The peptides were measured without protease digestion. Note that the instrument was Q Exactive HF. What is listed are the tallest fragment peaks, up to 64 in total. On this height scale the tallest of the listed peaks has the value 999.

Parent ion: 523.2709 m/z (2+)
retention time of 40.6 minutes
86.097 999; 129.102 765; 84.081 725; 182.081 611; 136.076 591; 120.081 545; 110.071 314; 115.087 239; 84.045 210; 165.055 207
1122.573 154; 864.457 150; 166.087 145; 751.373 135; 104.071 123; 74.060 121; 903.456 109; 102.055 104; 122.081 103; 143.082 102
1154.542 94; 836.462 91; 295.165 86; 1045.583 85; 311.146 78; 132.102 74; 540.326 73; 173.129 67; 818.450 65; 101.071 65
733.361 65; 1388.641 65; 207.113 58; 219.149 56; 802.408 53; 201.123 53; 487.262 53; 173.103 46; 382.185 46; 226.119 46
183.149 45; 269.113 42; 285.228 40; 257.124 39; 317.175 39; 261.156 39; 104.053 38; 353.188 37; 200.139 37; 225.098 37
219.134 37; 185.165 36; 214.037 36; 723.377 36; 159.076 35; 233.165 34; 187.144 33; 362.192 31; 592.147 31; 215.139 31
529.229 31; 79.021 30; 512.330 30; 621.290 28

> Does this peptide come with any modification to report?
No modifications to list.

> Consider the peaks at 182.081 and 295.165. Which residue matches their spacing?
Peak-to-peak difference 113.084; matches leucine or isoleucine (L/I), residue mass 113.084.

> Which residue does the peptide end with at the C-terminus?
Y (tyrosine).

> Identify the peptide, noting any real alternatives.
AATSRTYLY, 99%

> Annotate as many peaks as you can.
- 74.060: T immonium
- 86.097: L/I immonium
- 115.087: a2
- 136.076: Y immonium
- 143.082: b2
- 182.081: y1
- 226.119: b3-H2O
- 295.165: y2
- 487.262: b5
- 723.377: a7
- 733.361: b7-H2O
- 751.373: b7
- 802.408: y6
- 836.462: a8
- 864.457: b8
- 903.456: y7